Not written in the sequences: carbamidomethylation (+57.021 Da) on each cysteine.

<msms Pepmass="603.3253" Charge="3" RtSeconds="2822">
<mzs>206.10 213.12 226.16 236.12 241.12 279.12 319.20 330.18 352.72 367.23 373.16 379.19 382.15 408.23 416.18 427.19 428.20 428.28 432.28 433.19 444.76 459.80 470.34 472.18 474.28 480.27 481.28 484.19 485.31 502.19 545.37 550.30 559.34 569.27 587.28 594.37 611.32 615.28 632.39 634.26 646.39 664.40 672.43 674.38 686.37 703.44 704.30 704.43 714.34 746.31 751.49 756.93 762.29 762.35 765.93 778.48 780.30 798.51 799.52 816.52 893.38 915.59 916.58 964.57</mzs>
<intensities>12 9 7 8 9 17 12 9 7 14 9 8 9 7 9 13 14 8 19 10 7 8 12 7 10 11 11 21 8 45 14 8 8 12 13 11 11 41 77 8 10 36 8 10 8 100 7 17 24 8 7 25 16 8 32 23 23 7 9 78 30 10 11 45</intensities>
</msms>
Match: MFPGMSEIVLASILATK - confident
PTMs: none; Chemical formula: C82H138N18O23S2; Calculated monoisotopic mass: 1806.9624 Da; Share of listed intensity explained: 47%; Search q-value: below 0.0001; Observed mass: 1806.954 Da; Order not shown by the fragments: M1-F2, P3-G4, M5-E7, A15-K17
Annotated peaks: {"y3+ +ATK": 319.20, "y4+ +L": 432.28, "y5+ +I": 545.37, "y6+ +S": 632.39, "y7+ +A": 703.44, "y8+ +L": 816.52, "y9+ +V": 915.59, "b2+ +MF": 279.12, "b4+ +PG": 433.19, "b7+ +MSE": 780.30, "b8+ +I": 893.38, "y8-H2O+": 798.51, "y15-NH3++": 756.93, "b7-H2O+": 762.29, "int. PGMSE": 502.19, "int. PGMSEI": 615.28}

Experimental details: Species sampled: Flavobacterium sp. F52. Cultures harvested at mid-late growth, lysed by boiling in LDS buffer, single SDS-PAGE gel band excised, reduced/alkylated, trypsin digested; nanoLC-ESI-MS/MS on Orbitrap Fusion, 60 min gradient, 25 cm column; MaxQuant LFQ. Experimental condition: strain: DSM2064 (UW101); material: whole cells; medium: minimal A medium with xyloglucan. Enzymatic digestion was performed using trypsin. The mass spectrometer used for acquisition was Orbitrap Fusion.